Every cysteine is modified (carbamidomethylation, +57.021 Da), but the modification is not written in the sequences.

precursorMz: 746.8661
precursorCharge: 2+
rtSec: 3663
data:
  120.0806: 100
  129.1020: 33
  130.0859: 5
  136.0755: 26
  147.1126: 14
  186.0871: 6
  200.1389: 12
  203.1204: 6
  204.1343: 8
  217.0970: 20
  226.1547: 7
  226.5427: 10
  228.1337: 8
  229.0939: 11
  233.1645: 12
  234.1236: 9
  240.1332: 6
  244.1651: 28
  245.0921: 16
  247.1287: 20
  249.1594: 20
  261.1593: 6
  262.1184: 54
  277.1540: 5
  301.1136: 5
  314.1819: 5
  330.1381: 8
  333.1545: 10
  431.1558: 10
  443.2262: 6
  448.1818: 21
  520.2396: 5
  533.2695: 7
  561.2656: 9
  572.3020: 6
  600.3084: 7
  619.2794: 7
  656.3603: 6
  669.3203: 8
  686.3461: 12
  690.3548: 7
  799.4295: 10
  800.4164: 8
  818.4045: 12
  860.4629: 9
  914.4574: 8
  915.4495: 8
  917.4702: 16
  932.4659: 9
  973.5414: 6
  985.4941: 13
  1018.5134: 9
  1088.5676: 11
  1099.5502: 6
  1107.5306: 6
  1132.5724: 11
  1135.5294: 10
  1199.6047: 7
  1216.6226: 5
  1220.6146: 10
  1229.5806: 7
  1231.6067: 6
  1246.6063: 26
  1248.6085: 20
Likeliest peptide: FNADIKEVTGGNID [secure]
Modified residues: none
Calculated monoisotopic mass: 1491.7205 Da
Share of listed intensity explained: 51%
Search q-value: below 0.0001
Species: Fervidobacterium pennivorans
Observed mass: 1491.718 Da
Cleavage: one end was not made by the enzyme
Order taken from the database: F1-N2, K6-E7, I13-D14
Annotated peaks: imm. F (120.0806), b2 (262.1184), b12 (1246.6063), b4 (448.1818), y2 (247.1287), b2-NH3 (245.0921), b8 (917.4702), int NI-CO (200.1389), b7 (818.4045), int GGN (229.0939), b11 (1132.5724), b3 (333.1545), b4-NH3 (431.1558), b5 (561.2656), a2 (234.1236), y9 (932.4659), b9 (1018.5134), int TGGN (330.1381), int NI (228.1337), y9-NH3 (915.4495), y9-H2O (914.4574), b12-NH3 (1229.5806), a5 (533.2695), y12 (1231.6067), int NA (186.0871), int NAD (301.1136)

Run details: Derived from Fervidobacterium pennivorans DSM 9078. Recorded for this sample: strain: DSM 9078; genome: CP003260. Digestion was done with trypsin. Measured on Orbitrap Exploris 480.